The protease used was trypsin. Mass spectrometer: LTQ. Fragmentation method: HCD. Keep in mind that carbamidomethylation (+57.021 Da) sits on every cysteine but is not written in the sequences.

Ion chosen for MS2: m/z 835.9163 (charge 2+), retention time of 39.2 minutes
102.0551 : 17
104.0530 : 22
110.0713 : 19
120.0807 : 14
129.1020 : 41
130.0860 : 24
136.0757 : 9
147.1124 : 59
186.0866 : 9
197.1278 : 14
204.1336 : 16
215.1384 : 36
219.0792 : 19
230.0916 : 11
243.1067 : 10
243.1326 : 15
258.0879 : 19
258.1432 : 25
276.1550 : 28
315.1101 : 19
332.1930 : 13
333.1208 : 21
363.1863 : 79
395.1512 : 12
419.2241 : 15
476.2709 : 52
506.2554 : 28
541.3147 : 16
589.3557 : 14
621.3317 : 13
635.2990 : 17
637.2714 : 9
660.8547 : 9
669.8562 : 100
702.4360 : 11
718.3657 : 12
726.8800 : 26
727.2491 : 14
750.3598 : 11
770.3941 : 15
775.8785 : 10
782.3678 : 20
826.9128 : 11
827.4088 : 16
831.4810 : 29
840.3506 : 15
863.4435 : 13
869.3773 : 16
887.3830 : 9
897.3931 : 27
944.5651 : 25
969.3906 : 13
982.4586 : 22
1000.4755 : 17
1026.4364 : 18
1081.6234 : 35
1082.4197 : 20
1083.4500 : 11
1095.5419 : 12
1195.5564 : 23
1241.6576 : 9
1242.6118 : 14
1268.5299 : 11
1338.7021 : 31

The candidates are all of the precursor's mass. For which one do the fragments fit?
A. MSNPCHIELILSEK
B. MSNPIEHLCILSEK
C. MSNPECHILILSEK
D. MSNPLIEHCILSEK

Option A, MSNPCHIELILSEK. Tally of matched b and y ions: 21 for A, 14 for B, 16 for C and 14 for D.

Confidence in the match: high, 99%
Interpreted peaks: 669.8562: y11++, 363.1863: y3, 147.1124: y1, 476.2709: y4, 129.1020: y1-H2O, 215.1384: internal-IE-CO, 1081.6234: y9, 1338.7021: y11, 831.4810: y7, 276.1550: y2, 726.8800: y12++, 258.1432: y2-H2O, 944.5651: y8, 130.0860: y1-NH3, 1195.5564: b10, 104.0530: immonium M, 333.1208: b3, 258.0879: internal-PC, 110.0713: immonium H, 219.0792: b2, 315.1101: b3-H2O, 102.0551: immonium E, 827.4088: precursor-NH3++, 541.3147: y9++, 840.3506: b7, 243.1326: internal-IE, 770.3941: y13++, 589.3557: y5, 621.3317: y10++, 969.3906: b8, 718.3657: y12-NH3++, 395.1512: internal-PCH, 750.3598: internal-PCHIEL, 702.4360: y6, 826.9128: precursor-H2O++, 660.8547: y11-H2O++, 1241.6576: y10, 637.2714: internal-PCHIE